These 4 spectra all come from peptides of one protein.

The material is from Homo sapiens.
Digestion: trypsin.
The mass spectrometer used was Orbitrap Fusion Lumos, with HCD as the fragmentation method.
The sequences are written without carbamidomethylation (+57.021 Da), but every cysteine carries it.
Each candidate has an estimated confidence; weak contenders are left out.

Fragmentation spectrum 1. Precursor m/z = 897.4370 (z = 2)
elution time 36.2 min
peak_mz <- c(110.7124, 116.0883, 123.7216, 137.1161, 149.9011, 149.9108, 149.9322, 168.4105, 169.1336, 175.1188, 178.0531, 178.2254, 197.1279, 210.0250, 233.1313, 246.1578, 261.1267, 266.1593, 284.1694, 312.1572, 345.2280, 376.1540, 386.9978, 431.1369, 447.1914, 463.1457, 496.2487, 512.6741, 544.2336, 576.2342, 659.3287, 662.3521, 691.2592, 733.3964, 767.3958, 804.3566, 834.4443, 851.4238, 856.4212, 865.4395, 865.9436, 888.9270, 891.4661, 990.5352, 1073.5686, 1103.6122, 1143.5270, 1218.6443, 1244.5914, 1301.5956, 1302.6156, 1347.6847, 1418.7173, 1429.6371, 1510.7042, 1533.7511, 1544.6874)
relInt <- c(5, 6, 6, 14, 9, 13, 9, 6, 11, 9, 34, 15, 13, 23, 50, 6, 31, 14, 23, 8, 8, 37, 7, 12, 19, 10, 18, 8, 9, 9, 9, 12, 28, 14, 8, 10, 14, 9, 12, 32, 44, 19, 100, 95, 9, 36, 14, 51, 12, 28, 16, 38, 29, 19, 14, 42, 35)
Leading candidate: M[+15.9949]LDAEDIVGTAR[+10.0083]PDEK[+8.0142] - 99%
Peaks accounted for: y8 = 891.4661, y9 = 990.5352, y11 = 1218.6443, a2 = 233.1313, prec-CH4SO^2 M+1 = 865.9436, y14 = 1533.7511, y12 = 1347.6847, b3 = 376.1540, y10 = 1103.6122, prec-CH4SO^2 = 865.4395, b2 = 261.1267, y13 = 1418.7173, b6 = 691.2592, y2 = 284.1694, prec-NH3^2 = 888.9270, b4 = 447.1914, y4 = 496.2487, y6 = 733.3964, y2-H2O = 266.1593, b14 = 1510.7042, y7 = 834.4443, y1-H2O = 137.1161, b2-CH4SO = 197.1279, y5 = 662.3521, b5 = 576.2342, b3-CH4SO = 312.1572

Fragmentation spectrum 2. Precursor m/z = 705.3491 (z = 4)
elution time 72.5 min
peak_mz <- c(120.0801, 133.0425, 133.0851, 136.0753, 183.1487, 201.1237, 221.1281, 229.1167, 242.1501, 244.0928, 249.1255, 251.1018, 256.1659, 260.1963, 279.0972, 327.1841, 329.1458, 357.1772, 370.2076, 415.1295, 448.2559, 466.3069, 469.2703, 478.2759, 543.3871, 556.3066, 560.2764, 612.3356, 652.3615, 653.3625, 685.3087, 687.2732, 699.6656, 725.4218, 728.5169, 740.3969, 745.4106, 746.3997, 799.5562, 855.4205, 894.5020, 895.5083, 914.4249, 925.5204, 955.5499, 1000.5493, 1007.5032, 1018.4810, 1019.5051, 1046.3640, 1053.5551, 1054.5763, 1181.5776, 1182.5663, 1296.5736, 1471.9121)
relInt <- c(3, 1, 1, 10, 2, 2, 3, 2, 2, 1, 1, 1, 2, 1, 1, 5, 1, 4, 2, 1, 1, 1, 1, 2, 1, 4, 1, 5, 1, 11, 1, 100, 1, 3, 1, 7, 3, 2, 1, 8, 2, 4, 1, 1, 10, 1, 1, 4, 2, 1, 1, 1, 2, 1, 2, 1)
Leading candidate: VEQIAAIAQELNELDYYDSPSVNAR[+10.0083] - 99%
Peaks accounted for: y6 = 653.3625, imm(Y) = 136.0753, y8 = 855.4205, y7 = 740.3969, b6 = 612.3356, y6^2 = 327.1841, b3 = 357.1772, y5 = 556.3066, y9 = 1018.4810, b7 = 725.4218, y11 = 1296.5736, b2 = 229.1167, y3 = 370.2076, a2 = 201.1237, y2 = 256.1659, b10 = 1053.5551, int(AQE) = 329.1458, y4 = 469.2703

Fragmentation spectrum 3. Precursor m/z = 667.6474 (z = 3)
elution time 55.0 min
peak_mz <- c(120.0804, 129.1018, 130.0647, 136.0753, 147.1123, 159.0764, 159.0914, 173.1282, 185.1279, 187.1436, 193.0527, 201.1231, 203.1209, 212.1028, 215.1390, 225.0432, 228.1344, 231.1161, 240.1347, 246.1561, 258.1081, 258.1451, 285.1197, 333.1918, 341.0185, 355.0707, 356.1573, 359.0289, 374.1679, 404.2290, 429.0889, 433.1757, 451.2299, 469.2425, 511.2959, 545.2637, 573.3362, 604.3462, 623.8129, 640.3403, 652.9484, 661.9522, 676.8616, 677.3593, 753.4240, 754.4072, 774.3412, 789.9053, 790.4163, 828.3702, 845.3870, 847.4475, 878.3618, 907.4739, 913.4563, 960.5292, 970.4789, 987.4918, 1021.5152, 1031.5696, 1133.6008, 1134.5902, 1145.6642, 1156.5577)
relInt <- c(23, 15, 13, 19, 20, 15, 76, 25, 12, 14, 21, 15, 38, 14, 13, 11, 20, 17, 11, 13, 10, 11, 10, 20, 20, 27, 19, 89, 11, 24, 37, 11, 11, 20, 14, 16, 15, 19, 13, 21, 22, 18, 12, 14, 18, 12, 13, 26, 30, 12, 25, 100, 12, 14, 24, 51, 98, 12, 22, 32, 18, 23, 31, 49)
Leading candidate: MVSDINNAWGCLEQVEK[+8.0142] - 99%
Peaks accounted for: y8 = 970.4789, imm(W) = 159.0914, y9 = 1156.5577, a2 = 203.1209, b8 = 845.3870, y7 = 913.4563, y5 = 640.3403, y6 = 753.4240, b2 = 231.1161, y4 = 511.2959, b7 = 774.3412, b4 = 433.1757

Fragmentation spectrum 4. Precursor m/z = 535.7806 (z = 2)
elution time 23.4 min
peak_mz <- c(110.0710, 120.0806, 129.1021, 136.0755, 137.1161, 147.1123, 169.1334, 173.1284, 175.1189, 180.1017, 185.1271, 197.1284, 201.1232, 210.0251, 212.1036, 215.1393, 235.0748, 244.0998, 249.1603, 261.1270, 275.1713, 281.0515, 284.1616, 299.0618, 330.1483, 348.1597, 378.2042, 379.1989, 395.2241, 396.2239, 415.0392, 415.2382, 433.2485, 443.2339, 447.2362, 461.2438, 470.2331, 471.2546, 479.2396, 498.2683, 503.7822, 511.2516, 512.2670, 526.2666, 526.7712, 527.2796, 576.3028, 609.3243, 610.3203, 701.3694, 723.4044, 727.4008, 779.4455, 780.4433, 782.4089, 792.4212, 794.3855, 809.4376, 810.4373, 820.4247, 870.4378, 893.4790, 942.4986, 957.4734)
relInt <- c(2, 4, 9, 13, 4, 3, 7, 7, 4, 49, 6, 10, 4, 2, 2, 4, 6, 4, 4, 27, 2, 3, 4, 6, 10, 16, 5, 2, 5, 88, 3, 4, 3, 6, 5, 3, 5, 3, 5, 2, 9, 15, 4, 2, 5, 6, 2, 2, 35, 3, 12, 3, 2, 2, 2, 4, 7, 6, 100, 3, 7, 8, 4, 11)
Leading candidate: IM[+15.9949]SIVDPNR[+10.0083] - 99%
Peaks accounted for: y7 = 810.4373, y3 = 396.2239, y5 = 610.3203, b2 = 261.1270, b3 = 348.1597, y4 = 511.2516, y6 = 723.4044, y8 = 957.4734, b2-CH4SO = 197.1284, b3-H2O = 330.1483, prec-CH4SO^2 = 503.7822, y8-CH4SO = 893.4790, int(SI-CO) = 173.1284, b4-H2O = 443.2339, y1 = 185.1271, int(M[+15.9949]S) = 235.0748, y8^2 = 479.2396, y8-H2O^2 = 470.2331, prec-H2O^2 = 526.7712, y7-H2O = 792.4212, int(SI) = 201.1232, b3-CH4SO = 284.1616, a4 = 433.2485, b4 = 461.2438, y3-NH3 = 379.1989, int(PN) = 212.1036

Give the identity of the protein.
Alpha-actinin-1 (ACTN1, P12814).

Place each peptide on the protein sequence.
MLDAEDIVGTARPDEK (221-236), MVSDINNAWGCLEQVEK (360-376), VEQIAAIAQELNELDYYDSPSVNAR (451-475), IMSIVDPNR (795-803).

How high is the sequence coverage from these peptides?
Covered residues: 67/892 (8%).